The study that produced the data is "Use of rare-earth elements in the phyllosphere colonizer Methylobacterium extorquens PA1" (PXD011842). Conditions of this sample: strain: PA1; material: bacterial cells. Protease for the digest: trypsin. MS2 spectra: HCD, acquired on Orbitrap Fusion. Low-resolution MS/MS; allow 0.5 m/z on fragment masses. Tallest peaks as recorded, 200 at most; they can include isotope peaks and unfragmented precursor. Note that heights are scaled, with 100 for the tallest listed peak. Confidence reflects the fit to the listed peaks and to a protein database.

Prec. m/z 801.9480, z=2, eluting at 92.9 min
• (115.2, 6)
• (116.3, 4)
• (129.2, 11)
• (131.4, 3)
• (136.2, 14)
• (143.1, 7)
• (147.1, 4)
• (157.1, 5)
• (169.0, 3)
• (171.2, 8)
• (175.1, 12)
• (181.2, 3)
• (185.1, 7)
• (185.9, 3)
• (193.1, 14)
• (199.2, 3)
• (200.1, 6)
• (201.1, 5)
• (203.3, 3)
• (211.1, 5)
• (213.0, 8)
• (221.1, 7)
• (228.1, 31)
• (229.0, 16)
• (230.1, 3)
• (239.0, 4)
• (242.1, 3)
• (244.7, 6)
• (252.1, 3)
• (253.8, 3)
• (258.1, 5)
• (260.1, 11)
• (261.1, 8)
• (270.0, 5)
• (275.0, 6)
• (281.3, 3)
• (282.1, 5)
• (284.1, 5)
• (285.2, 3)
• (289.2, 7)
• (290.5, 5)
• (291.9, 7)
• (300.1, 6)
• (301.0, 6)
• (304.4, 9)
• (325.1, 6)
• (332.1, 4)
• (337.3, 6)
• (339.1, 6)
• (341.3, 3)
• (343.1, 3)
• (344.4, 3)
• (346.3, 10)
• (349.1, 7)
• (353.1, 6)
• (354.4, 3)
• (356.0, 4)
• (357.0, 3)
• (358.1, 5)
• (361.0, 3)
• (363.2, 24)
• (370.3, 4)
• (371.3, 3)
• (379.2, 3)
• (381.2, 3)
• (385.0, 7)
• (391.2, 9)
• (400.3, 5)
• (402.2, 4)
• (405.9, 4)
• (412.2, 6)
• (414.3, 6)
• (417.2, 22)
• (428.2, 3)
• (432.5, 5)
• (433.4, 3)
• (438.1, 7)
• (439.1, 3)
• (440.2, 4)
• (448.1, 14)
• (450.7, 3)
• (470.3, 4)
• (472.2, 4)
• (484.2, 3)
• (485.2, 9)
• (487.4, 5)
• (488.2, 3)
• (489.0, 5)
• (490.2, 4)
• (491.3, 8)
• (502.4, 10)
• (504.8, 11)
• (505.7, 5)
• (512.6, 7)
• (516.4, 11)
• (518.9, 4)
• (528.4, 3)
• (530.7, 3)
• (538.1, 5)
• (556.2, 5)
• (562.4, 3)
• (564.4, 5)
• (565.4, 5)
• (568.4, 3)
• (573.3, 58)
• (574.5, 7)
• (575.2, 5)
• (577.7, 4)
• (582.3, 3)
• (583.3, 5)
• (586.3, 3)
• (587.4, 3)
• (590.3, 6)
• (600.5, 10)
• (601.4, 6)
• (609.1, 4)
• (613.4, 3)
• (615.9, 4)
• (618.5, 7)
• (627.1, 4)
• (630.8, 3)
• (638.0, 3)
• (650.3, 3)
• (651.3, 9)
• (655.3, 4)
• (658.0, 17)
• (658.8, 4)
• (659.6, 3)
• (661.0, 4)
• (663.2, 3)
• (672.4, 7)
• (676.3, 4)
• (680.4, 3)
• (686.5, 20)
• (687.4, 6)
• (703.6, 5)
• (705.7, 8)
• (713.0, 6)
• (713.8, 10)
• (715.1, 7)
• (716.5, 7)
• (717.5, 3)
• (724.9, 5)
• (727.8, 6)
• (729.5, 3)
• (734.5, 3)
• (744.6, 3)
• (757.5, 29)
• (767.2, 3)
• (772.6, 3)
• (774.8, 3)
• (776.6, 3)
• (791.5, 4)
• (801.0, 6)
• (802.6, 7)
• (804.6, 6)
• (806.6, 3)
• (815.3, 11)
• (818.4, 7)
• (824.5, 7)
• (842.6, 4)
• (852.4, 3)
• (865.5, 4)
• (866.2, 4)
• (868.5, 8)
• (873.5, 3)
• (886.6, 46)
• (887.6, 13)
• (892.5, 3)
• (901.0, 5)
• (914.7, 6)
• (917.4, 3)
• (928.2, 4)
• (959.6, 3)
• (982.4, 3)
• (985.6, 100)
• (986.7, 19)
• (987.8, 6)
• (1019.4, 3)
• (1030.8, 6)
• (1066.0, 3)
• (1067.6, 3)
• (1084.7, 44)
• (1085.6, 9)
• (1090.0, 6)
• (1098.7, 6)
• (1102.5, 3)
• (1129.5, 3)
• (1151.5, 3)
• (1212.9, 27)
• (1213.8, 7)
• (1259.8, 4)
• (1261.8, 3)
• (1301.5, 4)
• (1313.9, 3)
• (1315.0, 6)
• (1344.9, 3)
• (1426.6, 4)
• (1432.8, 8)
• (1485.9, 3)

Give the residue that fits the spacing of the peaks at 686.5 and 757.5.
That is a gap of 71.0, so it matches alanine (A) (residue mass 71.0).

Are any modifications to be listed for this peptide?
None.

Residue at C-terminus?
Arginine (R)

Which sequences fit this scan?
  GIGYQVVEALGVLER, 99%

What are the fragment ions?
175.1 y1, 304.4 y2, 417.2 y3, 516.4 y4, 573.3 y5, 686.5 y6, 757.5 y7, 886.6 y8, 985.6 y9, 1084.7 y10, 1212.9 y11, 1432.8 y13, 171.2 b2, 228.1 b3, 391.2 b4, 618.5 b6, 917.4 b9, 400.3 y3-NH3, 868.5 y8-H2O, 1067.6 y10-NH3, 502.4 b5-NH3, 600.5 b6-H2O, 143.1 a2, 363.2 a4, 491.3 a5, 136.2 imm(Y), 687.4 y6 isotope, 887.6 y8 isotope, 986.7 y9 isotope, 1085.6 y10 isotope, 1213.8 y11 isotope

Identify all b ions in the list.
b2, b3, b4, b6 and b9.

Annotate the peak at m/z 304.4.
The peak at m/z 304.4 comes from y2, that is, the last 2 residues (ER), charge 1+.